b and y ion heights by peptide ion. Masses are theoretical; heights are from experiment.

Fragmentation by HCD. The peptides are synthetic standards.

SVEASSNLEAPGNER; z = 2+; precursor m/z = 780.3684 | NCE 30
(175.119, 61) (y1)
(187.108, 302) (b2)
(304.162, 30) (y2)
(316.150, 260) (b3)
(387.187, 122) (b4)
(418.204, 14) (y3)
(474.219, 37) (b5)
(475.226, 45) (y4)
(561.251, 7) (b6)
(572.279, 999) (y5)
(622.797, 5) (y12^2+)
(643.316, 555) (y6)
(675.294, 21) (b7)
(687.318, 8) (y13^2+)
(772.358, 529) (y7)
(788.378, 75) (b8)
(885.442, 203) (y8)
(917.421, 20) (b9)
(988.458, 13) (b10)
(999.485, 186) (y9)
(1086.517, 255) (y10)
(1173.549, 304) (y11)
(1244.587, 170) (y12)
(1373.629, 93) (y13)

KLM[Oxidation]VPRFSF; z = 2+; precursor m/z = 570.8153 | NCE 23
(166.086, 200) (y1)
(242.186, 266) (b2)
(389.222, 167) (b3)
(444.760, 49) (b7^2+)
(450.226, 51) (y7^2+)
(488.290, 702) (b4)
(506.768, 428) (y8^2+)
(556.288, 71) (y4)
(653.341, 794) (y5)
(752.409, 428) (y6)
(899.444, 964) (y7)
(1012.528, 999) (y8)

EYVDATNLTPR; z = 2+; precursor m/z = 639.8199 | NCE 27
(175.119, 45) (y1)
(272.172, 308) (y2)
(293.113, 449) (b2)
(373.219, 291) (y3)
(386.719, 6) (y7^2+)
(392.182, 42) (b3)
(486.303, 107) (y4)
(493.767, 28) (y9^2+)
(507.209, 23) (b4)
(575.299, 6) (y10^2+)
(578.246, 20) (b5)
(600.346, 277) (y5)
(679.293, 9) (b6)
(701.394, 480) (y6)
(772.431, 375) (y7)
(793.336, 7) (b7)
(887.458, 999) (y8)
(906.420, 16) (b8)
(986.527, 562) (y9)
(1007.468, 11) (b9)
(1149.590, 9) (y10)

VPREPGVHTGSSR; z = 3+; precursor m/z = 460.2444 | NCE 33
(175.119, 294) (y1)
(322.659, 412) (y6^2+)
(406.204, 485) (y4)
(436.741, 234) (b8^2+)
(449.230, 225) (y9^2+)
(482.272, 155) (b4)
(507.252, 999) (y5)
(636.346, 335) (b6)
(640.329, 357) (y12^2+)
(644.311, 179) (y6)
(735.415, 740) (b7)

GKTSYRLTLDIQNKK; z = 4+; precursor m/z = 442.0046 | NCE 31
(147.113, 420) (y1)
(186.124, 785) (b2)
(259.158, 57) (y4^2+)
(275.208, 145) (y2)
(287.171, 80) (b3)
(303.171, 34) (b8^3+)
(315.700, 872) (y5^2+)
(347.188, 31) (b6^2+)
(358.217, 37) (y9^3+)
(373.214, 115) (y6^2+)
(374.203, 43) (b4)
(379.208, 70) (b10^3+)
(389.251, 534) (y3)
(403.730, 76) (b7^2+)
(429.756, 50) (y7^2+)
(454.253, 245) (b8^2+)
(480.280, 55) (y8^2+)
(493.616, 170) (y12^3+)
(510.795, 171) (b9^2+)
(517.309, 606) (y4)
(527.298, 766) (y13^3+)
(540.302, 97) (b14^3+)
(568.309, 999) (b10^2+)
(614.872, 40) (y10^2+)
(624.851, 65) (b11^2+)
(630.393, 220) (y5)
(688.880, 36) (b12^2+)
(696.404, 232) (y11^2+)
(739.920, 269) (y12^2+)
(745.420, 399) (y6)
(858.504, 84) (y7)
(1135.611, 64) (b10)

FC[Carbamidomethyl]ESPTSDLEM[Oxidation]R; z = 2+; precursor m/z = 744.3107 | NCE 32
(175.119, 84) (y1)
(308.106, 999) (b2)
(322.154, 133) (y2)
(437.149, 323) (b3)
(451.197, 71) (y3)
(482.724, 161) (y8^2+)
(524.181, 142) (b4)
(526.240, 57) (y9^2+)
(564.281, 177) (y4)
(621.234, 10) (b5)
(670.776, 17) (y11^2+)
(679.308, 90) (y5)
(722.281, 7) (b6)
(766.340, 149) (y6)
(867.388, 127) (y7)
(964.440, 979) (y8)
(1051.472, 505) (y9)
(1166.467, 5) (b10)
(1180.515, 402) (y10)
(1340.546, 19) (y11)

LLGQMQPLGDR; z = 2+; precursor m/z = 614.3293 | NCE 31
(175.119, 155) (y1)
(227.175, 312) (b2)
(279.156, 13) (y5^2+)
(284.197, 52) (b3)
(290.146, 19) (y2)
(347.167, 122) (y3)
(408.705, 13) (y7^2+)
(412.255, 74) (b4)
(460.251, 37) (y4)
(472.735, 14) (y8^2+)
(501.245, 18) (y9^2+)
(543.296, 41) (b5)
(557.304, 999) (y5)
(557.787, 37) (y10^2+)
(671.354, 25) (b6)
(685.363, 313) (y6)
(768.407, 6) (b7)
(816.403, 500) (y7)
(944.462, 86) (y8)
(1001.483, 993) (y9)
(1114.567, 76) (y10)

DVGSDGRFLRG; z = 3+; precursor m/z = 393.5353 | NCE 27
(215.103, 32) (b2)
(232.140, 3) (y2)
(272.124, 2) (b3)
(324.701, 4) (y5^2+)
(345.224, 4) (y3)
(353.211, 165) (y6^2+)
(410.725, 15) (y7^2+)
(454.241, 51) (y8^2+)
(474.233, 37) (b9^2+)
(482.752, 999) (y9^2+)
(492.293, 15) (y4)
(532.286, 11) (y10^2+)

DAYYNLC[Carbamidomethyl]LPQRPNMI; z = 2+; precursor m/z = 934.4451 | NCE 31
(187.071, 42) (b2)
(350.135, 167) (b3)
(513.198, 70) (b4)
(627.241, 38) (b5)
(630.339, 101) (y5)
(740.325, 85) (b6)
(855.451, 999) (y7)
(968.535, 275) (y8)
(1128.565, 593) (y9)
(1241.649, 197) (y10)
(1355.692, 235) (y11)
(1394.652, 71) (b11)
(1518.756, 116) (y12)

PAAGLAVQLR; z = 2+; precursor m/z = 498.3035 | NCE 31
(169.097, 768) (b2)
(175.119, 185) (y1)
(240.134, 331) (b3)
(297.156, 210) (b4)
(410.240, 100) (b5)
(416.262, 54) (y3)
(481.277, 91) (b6)
(515.330, 187) (y4)
(586.367, 561) (y5)
(699.451, 100) (y6)
(756.473, 454) (y7)
(827.510, 999) (y8)
(898.547, 550) (y9)

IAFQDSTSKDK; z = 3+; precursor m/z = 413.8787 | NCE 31
(147.113, 219) (y1)
(185.128, 317) (b2)
(262.140, 134) (y2)
(289.661, 29) (y5^2+)
(333.177, 65) (y6^2+)
(390.235, 70) (y3)
(390.690, 45) (y7^2+)
(454.720, 227) (y8^2+)
(460.255, 999) (b4)
(477.267, 175) (y4)
(528.254, 560) (y9^2+)
(563.772, 410) (y10^2+)
(578.314, 160) (y5)
(665.346, 281) (y6)
(780.373, 845) (y7)
(908.432, 323) (y8)

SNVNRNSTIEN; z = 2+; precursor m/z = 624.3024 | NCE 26
(133.061, 213) (y1)
(202.082, 384) (b2)
(262.103, 314) (y2)
(301.151, 99) (b3)
(375.187, 80) (y3)
(437.212, 97) (b8^2+)
(476.235, 108) (y4)
(493.754, 94) (b9^2+)
(558.276, 153) (b10^2+)
(571.295, 76) (b5)
(685.338, 84) (b6)
(772.370, 136) (b7)
(833.411, 51) (y7)
(873.417, 674) (b8)
(947.454, 178) (y8)
(986.501, 999) (b9)
(1046.522, 95) (y9)
(1115.544, 222) (b10)

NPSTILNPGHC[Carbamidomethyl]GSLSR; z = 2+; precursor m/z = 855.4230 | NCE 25
(212.103, 129) (b2)
(400.183, 93) (b4)
(513.267, 118) (b5)
(626.351, 170) (b6)
(706.359, 80) (y13^2+)
(740.394, 157) (b7)
(749.875, 288) (y14^2+)
(798.402, 325) (y15^2+)
(970.452, 999) (y9)
(1084.495, 574) (y10)
(1197.579, 365) (y11)
(1310.663, 137) (y12)
(1411.711, 114) (y13)